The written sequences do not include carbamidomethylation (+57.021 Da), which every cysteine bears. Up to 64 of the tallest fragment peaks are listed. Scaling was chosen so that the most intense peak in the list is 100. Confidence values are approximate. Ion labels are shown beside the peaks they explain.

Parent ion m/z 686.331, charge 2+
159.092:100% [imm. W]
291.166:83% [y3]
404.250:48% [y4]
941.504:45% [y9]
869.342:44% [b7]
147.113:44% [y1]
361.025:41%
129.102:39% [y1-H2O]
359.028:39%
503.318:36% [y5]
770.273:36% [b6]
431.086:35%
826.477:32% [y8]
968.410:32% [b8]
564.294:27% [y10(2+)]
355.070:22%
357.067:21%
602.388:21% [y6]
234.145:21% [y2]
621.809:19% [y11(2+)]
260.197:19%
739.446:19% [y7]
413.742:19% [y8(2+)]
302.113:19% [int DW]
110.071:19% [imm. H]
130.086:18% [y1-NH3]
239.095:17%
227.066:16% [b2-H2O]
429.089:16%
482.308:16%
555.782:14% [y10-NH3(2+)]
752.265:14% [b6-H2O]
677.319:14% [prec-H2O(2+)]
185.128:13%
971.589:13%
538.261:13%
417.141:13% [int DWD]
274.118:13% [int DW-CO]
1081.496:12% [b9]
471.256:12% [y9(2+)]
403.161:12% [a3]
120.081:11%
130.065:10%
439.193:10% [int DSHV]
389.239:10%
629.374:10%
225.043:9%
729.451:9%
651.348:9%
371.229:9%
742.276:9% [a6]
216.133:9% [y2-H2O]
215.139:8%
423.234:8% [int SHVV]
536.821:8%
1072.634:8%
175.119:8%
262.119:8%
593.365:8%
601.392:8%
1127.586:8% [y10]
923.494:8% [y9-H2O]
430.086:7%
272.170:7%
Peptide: (ac)-SDWDSHVVIGSK
Estimated probability: 99%
Formula: C60H90N16O21
Neutral mass: 1370.647 Da
Order taken from the database: none

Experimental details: The biological material was derived from Phaffia rhodozyma. The sample: strain: CBS 6938; genotype: wild type; material: cells; time: 12 h culture; extract: K-ε-GG ubiquitin remnant peptide enrichment. Digestion was done with trypsin. Setup: Q Exactive HF-X, HCD.